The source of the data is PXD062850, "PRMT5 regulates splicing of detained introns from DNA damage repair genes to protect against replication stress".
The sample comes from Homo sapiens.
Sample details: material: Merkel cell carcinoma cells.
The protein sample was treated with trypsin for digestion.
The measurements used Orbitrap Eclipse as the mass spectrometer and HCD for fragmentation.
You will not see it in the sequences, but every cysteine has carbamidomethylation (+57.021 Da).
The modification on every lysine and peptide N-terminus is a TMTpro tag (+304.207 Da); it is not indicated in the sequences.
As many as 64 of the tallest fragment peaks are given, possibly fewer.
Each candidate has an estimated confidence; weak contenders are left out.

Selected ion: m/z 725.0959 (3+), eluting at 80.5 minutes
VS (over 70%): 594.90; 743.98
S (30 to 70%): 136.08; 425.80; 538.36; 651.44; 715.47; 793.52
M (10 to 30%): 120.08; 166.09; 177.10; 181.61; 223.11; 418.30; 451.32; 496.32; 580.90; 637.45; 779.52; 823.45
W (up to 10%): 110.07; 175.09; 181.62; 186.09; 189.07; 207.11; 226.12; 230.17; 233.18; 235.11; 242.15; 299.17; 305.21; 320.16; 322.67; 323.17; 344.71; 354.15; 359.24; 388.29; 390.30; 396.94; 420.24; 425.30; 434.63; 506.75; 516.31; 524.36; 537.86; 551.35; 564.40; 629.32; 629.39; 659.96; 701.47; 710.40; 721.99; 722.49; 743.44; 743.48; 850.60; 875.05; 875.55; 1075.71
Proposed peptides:
- LKPQLLQGVYAMGF | high, 99%
Formula: C90[13C]14H167N19[15N]4O24S
Precursor error: +1.5 ppm
Matched intensity: 69%
Backbone bonds with an ion: 12 of 13
Order not fixed by the main ion series: P3-Q4
Assignments:
120.08 → immonium F
136.08 → immonium Y
166.09 → y1
186.09 → int. QG
189.07 → int. MG
207.11 → int. YA-CO
223.11 → y2
226.12 → int. PQ
235.11 → int. YA
242.15 → int. QL
299.17 → int. LQG
305.21 → whole tag
320.16 → int. GVY
354.15 → y3
390.30 → a1
418.30 → b1
425.80 → b2++
538.36 → b4++
594.90 → b5++
651.44 → b6++
715.47 → b7++
743.98 → b8++
793.52 → b9++
850.60 → b2
875.05 → b10++
875.55 → b10++ isotope
1075.71 → b4